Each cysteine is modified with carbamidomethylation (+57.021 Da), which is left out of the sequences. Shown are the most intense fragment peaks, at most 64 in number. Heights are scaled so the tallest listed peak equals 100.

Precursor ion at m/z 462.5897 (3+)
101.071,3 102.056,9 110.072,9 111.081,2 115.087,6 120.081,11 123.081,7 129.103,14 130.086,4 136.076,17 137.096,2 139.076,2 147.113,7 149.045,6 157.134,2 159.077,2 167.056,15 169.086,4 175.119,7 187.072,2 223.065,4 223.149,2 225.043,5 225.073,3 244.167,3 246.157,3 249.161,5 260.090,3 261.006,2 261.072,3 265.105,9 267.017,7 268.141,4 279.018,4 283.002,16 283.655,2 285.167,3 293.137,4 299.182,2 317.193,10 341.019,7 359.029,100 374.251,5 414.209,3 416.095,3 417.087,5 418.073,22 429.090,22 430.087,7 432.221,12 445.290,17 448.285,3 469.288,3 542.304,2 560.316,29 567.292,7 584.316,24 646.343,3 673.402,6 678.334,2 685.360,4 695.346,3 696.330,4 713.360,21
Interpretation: QRLADELDAARK (high)
Molecular formula: C57H100N20O20 | Monoisotopic mass: 1384.7423 Da | Precursor error: +3.6 ppm | Explained intensity: 33% | Cleavages seen: 8 of 11 | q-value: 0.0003 | Taxon: Nitrospira moscoviensis
Matched peaks: 101.07 a1, 102.06 imm(E), 129.10 y1-18, 130.09 y1-17, 147.11 y1, 223.15 y4^2+, 268.14 b2-17, 283.66 b5-18^2+, 285.17 b2, 299.18 internal AAR, 374.25 y3, 414.21 internal DAAR, 445.29 y4, 469.29 b4, 542.30 y5-18, 560.32 y5, 567.29 b5-17, 584.32 b5, 673.40 y6, 685.36 a6, 695.35 b6-18, 696.33 b6-17, 713.36 b6

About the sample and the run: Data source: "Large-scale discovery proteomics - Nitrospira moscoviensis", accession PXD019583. This one is from Nitrospira moscoviensis. Recorded for this sample: strain: M-1; genome: NZ_CP011801.1; material: cells; medium: NOB mineral salts medium with nitrite; setting: membrane bioreactor, steady state; extract: membrane protein fraction (DDM solubilised). Protease: trypsin. Instrument used: Q Exactive.